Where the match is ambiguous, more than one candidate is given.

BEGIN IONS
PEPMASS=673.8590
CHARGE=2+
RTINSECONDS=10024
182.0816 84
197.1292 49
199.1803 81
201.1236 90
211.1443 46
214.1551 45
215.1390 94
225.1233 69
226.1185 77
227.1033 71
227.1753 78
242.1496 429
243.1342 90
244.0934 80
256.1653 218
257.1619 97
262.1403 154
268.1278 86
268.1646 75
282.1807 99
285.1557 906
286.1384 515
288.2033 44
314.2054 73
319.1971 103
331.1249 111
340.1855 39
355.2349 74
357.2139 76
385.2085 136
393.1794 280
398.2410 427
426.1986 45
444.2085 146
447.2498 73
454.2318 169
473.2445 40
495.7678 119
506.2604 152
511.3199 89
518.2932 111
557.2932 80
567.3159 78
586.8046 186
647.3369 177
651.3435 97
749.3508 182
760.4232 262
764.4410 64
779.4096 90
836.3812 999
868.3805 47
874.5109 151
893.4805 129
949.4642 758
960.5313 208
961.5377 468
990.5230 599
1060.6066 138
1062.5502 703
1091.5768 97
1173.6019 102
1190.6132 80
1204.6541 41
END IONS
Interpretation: (+43.01)-LQLLSNEIMDK
Confidence: 99%
Monoisotopic mass: 1345.6912 Da
Precursor mass error: +9.1 ppm
Matched intensity: 57%
Backbone bonds with an ion: 8 of 10
Protein match: Centromere protein F (CENPF, P49454)
Observed mass: 1345.703 Da
Identified fragments:
y7 836.3812
b2 285.1557
y8 949.4642
y9 1062.5502
internal QL 242.1496
b3 398.2410
y3 393.1794
y10-H2O^2 586.8046
y6 749.3508
y2 262.1403
y4 506.2604
internal LSNE 444.2085
internal SNE 331.1249
a2 257.1619
internal EI-CO 215.1390
internal LS 201.1236
internal EI 243.1342
b4 511.3199
b2-NH3 268.1278
internal LL-CO 199.1803
internal NE 244.0934
y10 1190.6132
internal LL 227.1753
internal QLL 355.2349
internal LLS 314.2054
internal EI-H2O 225.1233
internal QL-CO 214.1551

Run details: The sample material stems from Homo sapiens. Sample details: run type: fraction series; material: cell lysate tryptic digest; method: 2D SCX-RP UHPLC-MS/MS, long gradients; fraction: SCX flow-through. The proteins were cleaved with trypsin. Precursors were fragmented using HCD.